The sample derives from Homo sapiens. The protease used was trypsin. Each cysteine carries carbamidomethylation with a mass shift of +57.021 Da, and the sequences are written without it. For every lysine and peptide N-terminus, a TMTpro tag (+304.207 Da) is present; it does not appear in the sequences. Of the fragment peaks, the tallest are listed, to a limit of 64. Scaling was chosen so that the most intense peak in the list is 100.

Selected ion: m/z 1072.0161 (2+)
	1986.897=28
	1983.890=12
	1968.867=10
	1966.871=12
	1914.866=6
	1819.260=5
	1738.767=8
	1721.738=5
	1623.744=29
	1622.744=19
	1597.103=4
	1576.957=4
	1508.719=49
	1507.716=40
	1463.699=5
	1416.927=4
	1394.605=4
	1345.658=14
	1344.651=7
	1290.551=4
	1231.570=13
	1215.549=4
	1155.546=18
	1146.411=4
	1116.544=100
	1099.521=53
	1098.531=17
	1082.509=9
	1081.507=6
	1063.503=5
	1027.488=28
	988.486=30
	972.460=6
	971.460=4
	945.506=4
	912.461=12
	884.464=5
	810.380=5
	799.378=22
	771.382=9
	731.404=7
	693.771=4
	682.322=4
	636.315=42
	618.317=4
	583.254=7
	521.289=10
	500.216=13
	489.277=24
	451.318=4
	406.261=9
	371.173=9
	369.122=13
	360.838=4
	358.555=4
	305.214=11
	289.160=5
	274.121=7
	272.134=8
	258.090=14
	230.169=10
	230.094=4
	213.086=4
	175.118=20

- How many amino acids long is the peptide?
  Its length is 15 residues.

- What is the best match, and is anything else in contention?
  * TDDYLDQPCLETVNR	99%

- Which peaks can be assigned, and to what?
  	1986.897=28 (?)
	1983.890=12 (?)
	1968.867=10 (?)
	1966.871=12 (?)
	1914.866=6 (?)
	1819.260=5 (?)
	1738.767=8 (b(12)-NH3)
	1721.738=5 (?)
	1623.744=29 (y(13) M+1)
	1622.744=19 (y(13))
	1597.103=4 (?)
	1576.957=4 (?)
	1508.719=49 (y(12) M+1)
	1507.716=40 (y(12))
	1463.699=5 (?)
	1416.927=4 (?)
	1394.605=4 (?)
	1345.658=14 (?)
	1344.651=7 (y(11))
	1290.551=4 (?)
	1231.570=13 (y(10))
	1215.549=4 (?)
	1155.546=18 (b(7))
	1146.411=4 (?)
	1116.544=100 (y(9))
	1099.521=53 (y(9)-NH3)
	1098.531=17 (y(9)-H2O)
	1082.509=9 (?)
	1081.507=6 (?)
	1063.503=5 (p-NH3 2+)
	1027.488=28 (b(6))
	988.486=30 (y(8))
	972.460=6 (?)
	971.460=4 (y(8)-NH3)
	945.506=4 (?)
	912.461=12 (b(5))
	884.464=5 (a(5))
	810.380=5 (?)
	799.378=22 (b(4))
	771.382=9 (a(4))
	731.404=7 (y(6))
	693.771=4 (?)
	682.322=4 (?)
	636.315=42 (b(3))
	618.317=4 (y(5))
	583.254=7 (?)
	521.289=10 (b(2))
	500.216=13 (int(PCLE))
	489.277=24 (y(4))
	451.318=4 (?)
	406.261=9 (b(1))
	371.173=9 (int(PCL))
	369.122=13 (?)
	360.838=4 (?)
	358.555=4 (?)
	305.214=11 (whole tag)
	289.160=5 (y(2))
	274.121=7 (int(CL))
	272.134=8 (y(2)-NH3)
	258.090=14 (int(PC))
	230.169=10 (?)
	230.094=4 (int(PC-CO))
	213.086=4 (?)
	175.118=20 (y(1))

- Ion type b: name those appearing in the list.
  b1, b2, b3, b4, b5, b6 and b7.

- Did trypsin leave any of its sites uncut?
  No.

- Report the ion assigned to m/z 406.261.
  That's b(1) at m/z 406.261, in other words the first residue (T), charge 1+.